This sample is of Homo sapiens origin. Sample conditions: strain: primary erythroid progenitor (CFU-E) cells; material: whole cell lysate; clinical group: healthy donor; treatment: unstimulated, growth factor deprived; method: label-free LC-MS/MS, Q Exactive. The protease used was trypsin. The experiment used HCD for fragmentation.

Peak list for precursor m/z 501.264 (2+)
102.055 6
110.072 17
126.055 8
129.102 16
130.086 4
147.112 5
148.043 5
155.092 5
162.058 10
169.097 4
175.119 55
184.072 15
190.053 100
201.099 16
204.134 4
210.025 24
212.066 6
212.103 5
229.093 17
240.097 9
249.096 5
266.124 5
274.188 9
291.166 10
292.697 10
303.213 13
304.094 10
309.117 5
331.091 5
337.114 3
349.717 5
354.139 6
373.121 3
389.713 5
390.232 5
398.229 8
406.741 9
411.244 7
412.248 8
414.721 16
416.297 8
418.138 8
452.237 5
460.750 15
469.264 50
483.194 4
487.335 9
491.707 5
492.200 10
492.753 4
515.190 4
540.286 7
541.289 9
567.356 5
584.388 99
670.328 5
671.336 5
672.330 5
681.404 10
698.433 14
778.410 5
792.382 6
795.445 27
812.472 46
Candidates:
  [Acetyl]-M[Oxidation]NNPAIKR: 0.99
Modified residues: acetylation on the N-terminus and oxidation on M1
Intensity explained: 67%
Source protein: Insulin-degrading enzyme (IDE, P14735)
Organism: Homo sapiens
Measured neutral mass: 1000.513 Da
What each peak is: 162.058 a(1); 169.097 PA internal; 175.119 y(1); 190.053 b(1); 201.099 NN-CO internal; 212.103 NP internal; 229.093 NN internal; 240.097 b(2)-CH4SO; 292.697 y(5)²⁺; 303.213 y(2); 304.094 b(2); 349.717 y(6)²⁺; 354.139 b(3)-CH4SO; 398.229 y(7)-NH3²⁺; 406.741 y(7)²⁺; 416.297 y(3); 418.138 b(3); 469.264 precursor-CH4SO²⁺; 487.335 y(4); 492.753 precursor-NH3²⁺; 515.190 b(4); 567.356 y(5)-NH3; 584.388 y(5); 681.404 y(6)-NH3; 698.433 y(6); 795.445 y(7)-NH3; 812.472 y(7)